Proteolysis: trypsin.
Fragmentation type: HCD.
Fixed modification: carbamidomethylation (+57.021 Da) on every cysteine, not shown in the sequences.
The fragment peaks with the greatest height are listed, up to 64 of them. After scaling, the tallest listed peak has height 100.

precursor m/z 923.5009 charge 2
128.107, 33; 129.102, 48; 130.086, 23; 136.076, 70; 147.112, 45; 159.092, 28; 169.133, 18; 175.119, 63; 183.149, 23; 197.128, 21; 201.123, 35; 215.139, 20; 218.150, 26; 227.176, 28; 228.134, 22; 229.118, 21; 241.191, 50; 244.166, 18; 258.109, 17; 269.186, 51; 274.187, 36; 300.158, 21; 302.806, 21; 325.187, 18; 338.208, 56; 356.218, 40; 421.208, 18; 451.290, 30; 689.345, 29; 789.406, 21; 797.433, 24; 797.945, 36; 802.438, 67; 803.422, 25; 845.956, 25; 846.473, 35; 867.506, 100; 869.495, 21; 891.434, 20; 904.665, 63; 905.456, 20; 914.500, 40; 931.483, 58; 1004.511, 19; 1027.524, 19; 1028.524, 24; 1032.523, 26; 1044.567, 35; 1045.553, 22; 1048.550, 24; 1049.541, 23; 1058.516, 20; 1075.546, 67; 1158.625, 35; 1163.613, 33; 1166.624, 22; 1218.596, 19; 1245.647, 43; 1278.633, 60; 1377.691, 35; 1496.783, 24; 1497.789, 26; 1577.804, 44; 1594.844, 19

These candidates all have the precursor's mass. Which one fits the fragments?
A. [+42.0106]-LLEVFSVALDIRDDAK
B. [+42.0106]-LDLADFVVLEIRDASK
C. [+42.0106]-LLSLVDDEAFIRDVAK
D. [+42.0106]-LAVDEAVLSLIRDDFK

Choice C, [+42.0106]-LLSLVDDEAFIRDVAK.

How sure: highly likely, 85%
Fragment annotation: 128.11 a1 | 129.10 y1-H2O | 130.09 y1-NH3 | 147.11 y1 | 201.12 y2-NH3 | 218.15 y2 | 241.19 a2 | 269.19 b2 | 338.21 b3-H2O | 356.22 b3 | 451.29 b4-H2O | 689.35 y12++ | 789.41 y14++ | 845.96 y15++ | 914.50 parent-H2O++ | 1163.61 y10 | 1278.63 y11 | 1377.69 y12 | 1577.80 y14